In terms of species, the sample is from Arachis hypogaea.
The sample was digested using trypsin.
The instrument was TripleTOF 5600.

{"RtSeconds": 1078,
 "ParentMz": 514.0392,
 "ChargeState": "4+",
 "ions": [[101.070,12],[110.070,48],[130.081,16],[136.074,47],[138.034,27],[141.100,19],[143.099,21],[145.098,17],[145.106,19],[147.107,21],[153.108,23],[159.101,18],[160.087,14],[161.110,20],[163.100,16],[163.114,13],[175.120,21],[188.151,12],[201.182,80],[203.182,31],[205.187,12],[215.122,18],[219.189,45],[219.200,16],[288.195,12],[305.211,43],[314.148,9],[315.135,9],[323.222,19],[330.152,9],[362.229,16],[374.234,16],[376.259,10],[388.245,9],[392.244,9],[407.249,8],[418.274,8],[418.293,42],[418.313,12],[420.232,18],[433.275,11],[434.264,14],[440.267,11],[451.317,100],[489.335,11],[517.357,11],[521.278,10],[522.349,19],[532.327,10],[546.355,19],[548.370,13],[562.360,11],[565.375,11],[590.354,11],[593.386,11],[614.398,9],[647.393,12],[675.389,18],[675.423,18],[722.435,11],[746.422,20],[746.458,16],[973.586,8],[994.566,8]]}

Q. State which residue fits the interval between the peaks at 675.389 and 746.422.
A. Difference 71.033, in line with alanine (A) (residue mass 71.037).

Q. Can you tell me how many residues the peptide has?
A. Peptide length = 15 residues.

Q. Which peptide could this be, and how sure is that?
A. [iTRAQ8plex]-LQEAIGGGAETEAAK[iTRAQ8plex] - 99%

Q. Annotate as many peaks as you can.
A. 101.070 (imm Q), 305.211 (cleaved tag), 418.293 (b1), 451.317 (y1), 522.349 (y2), 546.355 (b2), 593.386 (y3), 647.393 (a3), 675.389 (b3), 722.435 (y4), 746.422 (b4)

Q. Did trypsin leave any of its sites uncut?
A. Zero.

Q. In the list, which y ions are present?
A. y1, y2, y3 and y4.

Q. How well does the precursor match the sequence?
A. By calculation the m/z is 514.0401, which means an error of -1.7 ppm.